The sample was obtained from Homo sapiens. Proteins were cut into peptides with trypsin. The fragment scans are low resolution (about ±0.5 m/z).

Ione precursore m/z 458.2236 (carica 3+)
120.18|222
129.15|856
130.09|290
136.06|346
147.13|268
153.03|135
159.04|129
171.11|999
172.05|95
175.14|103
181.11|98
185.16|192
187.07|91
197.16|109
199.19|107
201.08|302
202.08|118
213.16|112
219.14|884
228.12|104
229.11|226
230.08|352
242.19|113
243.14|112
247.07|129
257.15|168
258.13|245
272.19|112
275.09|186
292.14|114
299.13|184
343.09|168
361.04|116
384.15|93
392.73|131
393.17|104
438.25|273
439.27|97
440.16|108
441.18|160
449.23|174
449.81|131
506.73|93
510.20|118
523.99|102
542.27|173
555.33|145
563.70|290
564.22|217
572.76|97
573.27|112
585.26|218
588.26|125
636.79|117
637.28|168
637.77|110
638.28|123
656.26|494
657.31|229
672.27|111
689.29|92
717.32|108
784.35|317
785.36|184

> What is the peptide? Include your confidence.
DMNDIKAFYQK - near certain

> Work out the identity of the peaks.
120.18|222 [unassigned]
129.15|856 [unassigned]
130.09|290 [unassigned]
136.06|346 [immonium Y]
147.13|268 [y1]
153.03|135 [unassigned]
159.04|129 [unassigned]
171.11|999 [unassigned]
172.05|95 [unassigned]
175.14|103 [unassigned]
181.11|98 [unassigned]
185.16|192 [unassigned]
187.07|91 [unassigned]
197.16|109 [unassigned]
199.19|107 [unassigned]
201.08|302 [unassigned]
202.08|118 [unassigned]
213.16|112 [unassigned]
219.14|884 [a2]
228.12|104 [unassigned]
229.11|226 [unassigned]
230.08|352 [unassigned]
242.19|113 [unassigned]
243.14|112 [unassigned]
247.07|129 [b2]
257.15|168 [y2-H2O]
258.13|245 [y2-NH3]
272.19|112 [unassigned]
275.09|186 [y2]
292.14|114 [unassigned]
299.13|184 [unassigned]
343.09|168 [b3-H2O]
361.04|116 [b3]
384.15|93 [unassigned]
392.73|131 [y6^2]
393.17|104 [unassigned]
438.25|273 [y3]
439.27|97 [y3 isotope]
440.16|108 [unassigned]
441.18|160 [unassigned]
449.23|174 [y7^2]
449.81|131 [unassigned]
506.73|93 [y8^2]
510.20|118 [unassigned]
523.99|102 [unassigned]
542.27|173 [unassigned]
555.33|145 [unassigned]
563.70|290 [y9^2]
564.22|217 [unassigned]
572.76|97 [unassigned]
573.27|112 [unassigned]
585.26|218 [y4]
588.26|125 [unassigned]
636.79|117 [unassigned]
637.28|168 [unassigned]
637.77|110 [unassigned]
638.28|123 [unassigned]
656.26|494 [y5]
657.31|229 [y5 isotope]
672.27|111 [unassigned]
689.29|92 [unassigned]
717.32|108 [b6]
784.35|317 [y6]
785.36|184 [y6 isotope]

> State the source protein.
Annexin A1 (ANXA1, P04083), residues 307 to 317.

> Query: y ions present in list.
y1, y2, y3, y4, y5, y6, y7, y8 and y9.

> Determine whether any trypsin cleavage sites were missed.
Uncut after K6; total 1.

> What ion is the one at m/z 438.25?
The ion at m/z 438.25 is y3, corresponding to the last 3 residues (YQK), charge 1+.